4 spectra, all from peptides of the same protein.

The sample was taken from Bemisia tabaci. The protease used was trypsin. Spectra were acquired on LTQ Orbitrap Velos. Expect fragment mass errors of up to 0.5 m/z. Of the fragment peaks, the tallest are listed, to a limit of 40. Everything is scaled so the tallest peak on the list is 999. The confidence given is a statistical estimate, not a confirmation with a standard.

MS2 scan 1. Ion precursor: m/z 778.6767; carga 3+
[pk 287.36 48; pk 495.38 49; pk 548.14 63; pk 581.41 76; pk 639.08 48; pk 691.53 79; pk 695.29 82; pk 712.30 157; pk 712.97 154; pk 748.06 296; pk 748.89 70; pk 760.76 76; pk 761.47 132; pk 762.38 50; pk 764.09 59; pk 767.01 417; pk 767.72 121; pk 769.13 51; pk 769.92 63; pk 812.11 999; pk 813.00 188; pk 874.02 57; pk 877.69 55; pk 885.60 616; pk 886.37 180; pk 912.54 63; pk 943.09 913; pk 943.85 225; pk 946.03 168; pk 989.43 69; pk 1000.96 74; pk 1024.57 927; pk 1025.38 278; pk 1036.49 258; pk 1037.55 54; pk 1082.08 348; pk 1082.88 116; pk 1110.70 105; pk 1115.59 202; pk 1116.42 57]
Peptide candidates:
- NGDYDFGAAFDGDGDRNMVLGK - high, 99%
Explained peaks: 989.43 y9; 495.38 y9++; 581.41 y11++; 639.08 y12++; 748.06 y14++; 812.11 y16++; 885.60 y17++; 943.09 y18++; 1024.57 y19++; 1082.08 y20++; 1110.70 y21++; 769.13 b7; 548.14 b5-NH3; 695.29 b6-NH3; 712.30 b6 or y13++

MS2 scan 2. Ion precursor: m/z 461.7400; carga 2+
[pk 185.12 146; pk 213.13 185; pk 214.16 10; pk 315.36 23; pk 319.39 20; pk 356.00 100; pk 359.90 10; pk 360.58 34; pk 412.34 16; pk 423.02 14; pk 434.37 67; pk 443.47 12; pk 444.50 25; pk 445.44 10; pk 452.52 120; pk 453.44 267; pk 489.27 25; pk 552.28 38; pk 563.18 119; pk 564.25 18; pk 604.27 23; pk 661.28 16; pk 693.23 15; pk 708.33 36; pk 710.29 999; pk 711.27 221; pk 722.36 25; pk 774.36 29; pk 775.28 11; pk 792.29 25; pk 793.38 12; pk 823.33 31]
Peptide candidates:
- VLFEDGSR - fairly high, 90%
Explained peaks: 563.18 y5; 710.29 y6; 356.00 y6++; 823.33 y7; 213.13 b2; 489.27 b4; 604.27 b5; 661.28 b6; 185.12 a2; 452.52 precursor-H2O++; 564.25 y5 13C; 711.27 y6 13C

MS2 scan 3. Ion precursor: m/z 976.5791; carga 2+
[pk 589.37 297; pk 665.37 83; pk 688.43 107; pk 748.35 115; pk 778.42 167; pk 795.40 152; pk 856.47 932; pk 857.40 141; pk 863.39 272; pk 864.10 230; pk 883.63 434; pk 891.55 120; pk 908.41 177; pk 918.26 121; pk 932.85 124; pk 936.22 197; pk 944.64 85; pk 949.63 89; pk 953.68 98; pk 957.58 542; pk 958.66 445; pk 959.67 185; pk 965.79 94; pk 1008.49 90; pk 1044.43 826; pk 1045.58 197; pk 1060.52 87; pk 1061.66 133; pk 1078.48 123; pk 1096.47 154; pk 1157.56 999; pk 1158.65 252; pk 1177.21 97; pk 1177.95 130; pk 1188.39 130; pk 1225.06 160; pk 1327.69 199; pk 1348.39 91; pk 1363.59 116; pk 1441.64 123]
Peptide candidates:
- LIVGQNGILSTPAVSTLIR - high, 99%
Explained peaks: 589.37 y5; 688.43 y6; 856.47 y8; 957.58 y9; 1044.43 y10; 1157.56 y11; 1327.69 y13; 1441.64 y14; 863.39 y17++; 795.40 b8; 908.41 b9; 1096.47 b11; 1363.59 b14; 665.37 b7-NH3; 778.42 b8-NH3; 891.55 b9-NH3; 1078.48 b11-H2O; 857.40 y8 13C; 1045.58 y10 13C; 1158.65 y11 13C

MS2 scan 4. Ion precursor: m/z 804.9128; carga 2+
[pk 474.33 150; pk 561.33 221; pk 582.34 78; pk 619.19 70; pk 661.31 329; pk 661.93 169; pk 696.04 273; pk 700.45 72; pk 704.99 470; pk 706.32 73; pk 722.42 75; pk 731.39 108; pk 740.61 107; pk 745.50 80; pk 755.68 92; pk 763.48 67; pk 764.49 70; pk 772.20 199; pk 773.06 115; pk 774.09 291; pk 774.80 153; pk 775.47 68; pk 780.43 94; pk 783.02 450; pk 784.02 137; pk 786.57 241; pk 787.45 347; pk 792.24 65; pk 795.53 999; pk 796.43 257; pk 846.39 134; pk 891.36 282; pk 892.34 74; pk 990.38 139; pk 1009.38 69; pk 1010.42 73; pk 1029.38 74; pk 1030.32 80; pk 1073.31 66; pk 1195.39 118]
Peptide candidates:
- VTSPSFVGQSLSSQGK - high, 98%
Explained peaks: 706.32 y7; 891.36 y9; 661.31 y13++; 704.99 y14++; 755.68 y15++; 775.47 b8; 700.45 b7-H2O; 990.38 y10 or b10; 795.53 precursor-H2O++; 892.34 y9 13C

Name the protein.
phosphoglucomutase (alpha-D-glucose-1,6-bisphosphate-dependent) (BEMITA_LOCUS8689, A0A7S5HG09).

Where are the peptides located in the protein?
LIVGQNGILSTPAVSTLIR (84-102), NGDYDFGAAFDGDGDRNMVLGK (277-298), VTSPSFVGQSLSSQGK (448-463), VLFEDGSR (491-498).

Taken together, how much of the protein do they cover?
They cover 12% of the protein, 65 of its 561 residues.